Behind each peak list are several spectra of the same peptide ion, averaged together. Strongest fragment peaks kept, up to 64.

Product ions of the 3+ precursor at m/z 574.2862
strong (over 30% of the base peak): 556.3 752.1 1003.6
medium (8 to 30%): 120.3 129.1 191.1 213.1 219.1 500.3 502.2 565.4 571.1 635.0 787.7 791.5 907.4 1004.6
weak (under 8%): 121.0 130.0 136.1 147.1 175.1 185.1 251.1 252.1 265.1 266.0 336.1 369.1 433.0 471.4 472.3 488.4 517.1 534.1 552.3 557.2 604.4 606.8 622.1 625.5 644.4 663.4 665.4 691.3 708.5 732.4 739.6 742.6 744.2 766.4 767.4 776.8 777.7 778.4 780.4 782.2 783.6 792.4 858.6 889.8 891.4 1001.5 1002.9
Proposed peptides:
1. FASFGAHPDFGVALER (prob. 0.99)
Modified residues: none
Elemental formula: C80H113N21O22
Intensity explained: 37%
Bond coverage: 10 of 15
Protein match: Ribosomal protein S12 methylthiotransferase accessory factor YcaO (ycaO, P75838)
Protein positions: 271-286
Stretches of unproven order: G5-A6, P8-D9, G11-V12, A13-E15
Matched peaks: y1 +R = 175.1 | y4 +ALE = 488.4 | y6 +GV = 644.4 | y7 +F = 791.5 | y9 +PD = 1003.6 | y9^2 = 502.2 | y10^2 +H = 571.1 | y12^2 +GA = 635.0 | y13^2 +F = 708.5 | y14^2 +S = 752.1 | y15^2 +A = 787.7 | b2 +FA = 219.1 | a2 = 191.1 | imm(F) = 120.3 | y7+i = 792.4 | y9+i = 1004.6

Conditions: The material is from Escherichia coli. How were the ions fragmented? By HCD. Expect fragment mass errors of up to 0.5 m/z.